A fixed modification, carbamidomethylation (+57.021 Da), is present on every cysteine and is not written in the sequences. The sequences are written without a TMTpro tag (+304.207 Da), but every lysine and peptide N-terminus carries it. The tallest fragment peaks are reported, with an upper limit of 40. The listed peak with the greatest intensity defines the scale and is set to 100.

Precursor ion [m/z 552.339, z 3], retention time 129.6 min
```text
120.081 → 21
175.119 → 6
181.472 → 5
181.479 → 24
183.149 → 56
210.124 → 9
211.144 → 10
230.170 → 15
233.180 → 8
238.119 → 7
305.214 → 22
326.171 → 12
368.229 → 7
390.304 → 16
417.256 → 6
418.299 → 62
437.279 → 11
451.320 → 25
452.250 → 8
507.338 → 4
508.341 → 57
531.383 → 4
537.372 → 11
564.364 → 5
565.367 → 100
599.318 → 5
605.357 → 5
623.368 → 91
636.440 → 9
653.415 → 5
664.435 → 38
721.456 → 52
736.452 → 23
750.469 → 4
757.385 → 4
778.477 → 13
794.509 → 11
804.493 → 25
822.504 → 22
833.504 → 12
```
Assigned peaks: immonium F (120.08); internal-PI-CO (183.15); internal-PI (211.14); whole tag (305.21); internal-PID (326.17); a1 (390.30); y5(2+) (417.26); b1 (418.30); y1 (451.32); y2 (508.34); a2 (537.37); b2 (565.37); y3-H2O (605.36); y3 (623.37); a3 (636.44); b3 (664.44); b4 (721.46); y4 (736.45); a5 (794.51); b5-H2O (804.49); b5 (822.50); y5 (833.50)
Assignment: LFVGTPIDGK
Estimated confidence: 99%
Formula: C65[13C]14H129N13[15N]4O20
Theoretical neutral mass: 1653.9951 Da
Backbone bonds with an ion: 9 of 9
Stretches of unproven order: none

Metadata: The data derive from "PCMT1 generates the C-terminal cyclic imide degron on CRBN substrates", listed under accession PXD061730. Species listed for the study: Homo sapiens and Mus musculus. Conditions of this sample: run type: fraction series; material: hippocampus; tmt channels: wild type and Crbn knockout mice (4 each); fraction: 4. The peptides come from proteins digested with trypsin. The fragmentation method was HCD, and the measurements were made on Orbitrap Eclipse.